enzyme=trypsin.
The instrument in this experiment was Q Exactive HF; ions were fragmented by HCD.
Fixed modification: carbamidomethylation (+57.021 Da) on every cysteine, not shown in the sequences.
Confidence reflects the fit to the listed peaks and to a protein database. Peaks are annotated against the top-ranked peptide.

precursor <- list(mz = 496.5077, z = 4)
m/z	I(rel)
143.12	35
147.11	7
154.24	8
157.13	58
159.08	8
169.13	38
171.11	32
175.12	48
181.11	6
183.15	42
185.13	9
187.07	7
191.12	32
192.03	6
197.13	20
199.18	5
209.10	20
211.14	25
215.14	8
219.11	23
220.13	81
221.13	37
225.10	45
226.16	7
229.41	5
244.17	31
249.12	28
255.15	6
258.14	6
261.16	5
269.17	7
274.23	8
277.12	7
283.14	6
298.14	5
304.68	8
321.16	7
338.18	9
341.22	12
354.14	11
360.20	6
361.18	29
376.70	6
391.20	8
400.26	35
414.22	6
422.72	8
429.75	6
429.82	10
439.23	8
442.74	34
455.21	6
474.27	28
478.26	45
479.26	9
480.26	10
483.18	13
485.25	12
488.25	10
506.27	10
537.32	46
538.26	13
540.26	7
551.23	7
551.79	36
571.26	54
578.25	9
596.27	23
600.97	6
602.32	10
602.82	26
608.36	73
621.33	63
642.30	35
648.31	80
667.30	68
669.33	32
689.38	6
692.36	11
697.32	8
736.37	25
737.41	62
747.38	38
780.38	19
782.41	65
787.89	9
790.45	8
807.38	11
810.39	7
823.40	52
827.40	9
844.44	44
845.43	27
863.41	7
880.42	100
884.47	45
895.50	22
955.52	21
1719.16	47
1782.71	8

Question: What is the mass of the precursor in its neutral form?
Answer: The neutral mass is 1982.002 Da, from (m/z − 1.00728) × 4.

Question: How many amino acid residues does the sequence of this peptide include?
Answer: Its length is 17 residues.

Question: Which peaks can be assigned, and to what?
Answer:
  147.11 y1 +K
  244.17 y2 +P
  400.26 y3 +R
  537.32 y4 +H
  269.17 y4 2+
  608.36 y5 +A
  304.68 y5 2+
  737.41 y6 +E
  884.47 y7 +F
  442.74 y7 2+
  955.52 y8 +A
  478.26 y8 2+
  551.79 y9 2+ +F
  602.32 y10 2+ +T
  787.89 y13 2+ +EEI
  185.13 b2 +AL
  538.26 b5 +SHE
  667.30 b6 +E
  780.38 b7 +I
  226.16 y2-H2O
  360.20 y6-H2O 2+
  863.41 b8-H2O
  157.13 a2
  338.18 internal-LSH
  483.18 internal-SHEE

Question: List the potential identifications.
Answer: ALSHEEITFAFEAHRPK 0.99